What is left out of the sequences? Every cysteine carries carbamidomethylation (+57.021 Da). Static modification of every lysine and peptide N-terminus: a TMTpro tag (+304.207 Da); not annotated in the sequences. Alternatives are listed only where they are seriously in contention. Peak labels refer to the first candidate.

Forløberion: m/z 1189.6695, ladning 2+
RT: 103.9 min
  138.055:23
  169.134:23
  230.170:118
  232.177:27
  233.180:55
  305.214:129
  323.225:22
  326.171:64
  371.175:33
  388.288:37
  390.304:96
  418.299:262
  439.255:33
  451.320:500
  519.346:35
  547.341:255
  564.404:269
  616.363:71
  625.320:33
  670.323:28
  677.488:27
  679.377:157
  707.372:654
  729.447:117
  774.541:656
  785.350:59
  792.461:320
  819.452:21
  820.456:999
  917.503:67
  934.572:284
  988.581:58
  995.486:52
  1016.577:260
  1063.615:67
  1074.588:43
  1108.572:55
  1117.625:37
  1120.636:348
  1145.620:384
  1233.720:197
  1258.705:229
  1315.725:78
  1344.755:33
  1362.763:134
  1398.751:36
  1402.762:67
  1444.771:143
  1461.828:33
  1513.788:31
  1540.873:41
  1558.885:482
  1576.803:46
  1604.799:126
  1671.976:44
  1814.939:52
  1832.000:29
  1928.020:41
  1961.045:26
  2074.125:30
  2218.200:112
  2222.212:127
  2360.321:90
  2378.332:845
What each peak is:
451.320  y1 +K
564.404  y2 +L
677.488  y3 +L
774.541  y4 +P
934.572  y5 +C
1063.615  y6 +E
1120.636  y7 +G
1233.720  y8 +L
1362.763  y9 +E
1461.828  y10 +V
1558.885  y11 +P
1671.976  y12 +L
1832.000  y13 +C
1961.045  y14 +E
418.299  b1 +L
547.341  b2 +E
707.372  b3 +C
820.456  b4 +L
917.503  b5 +P
1016.577  b6 +V
1145.620  b7 +E
1258.705  b8 +L
1315.725  b9 +G
1444.771  b10 +E
1604.799  b11 +C
1814.939  b13 +PL
1928.020  b14 +L
1344.755  y9-H2O
1540.873  y11-H2O
390.304  a1
519.346  a2
679.377  a3
792.461  a4
988.581  a6
1117.625  a7
1576.803  a11
2378.332  prec
326.171  int(PVE)
371.175  int(CLP)
439.255  int(LPVE)
625.320  int(PVELGE)
305.214  cleaved tag
Match: LECLPVELGECPLLK
Confidence: near certain
PTMs: only the fixed ones; Formula: C94[13C]14H182N20[15N]4O30S2; Precursor mass error: -0.1 ppm; Matched intensity: 87%; Backbone bonds with an ion: 14 of 14; Species: Rattus norvegicus; Neutral mass: 2377.324 Da; Stretches of unproven order: none

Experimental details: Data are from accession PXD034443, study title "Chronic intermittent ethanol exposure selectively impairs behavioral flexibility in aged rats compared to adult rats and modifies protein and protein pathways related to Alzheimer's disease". The sample material stems from Rattus norvegicus. Recorded for this sample: material: hippocampus; time: young adult (8 weeks old at start); tmt mix: ethanol gavage and water gavage rats; fraction: 5. The peptides come from proteins digested with trypsin. The data come from Q Exactive HF.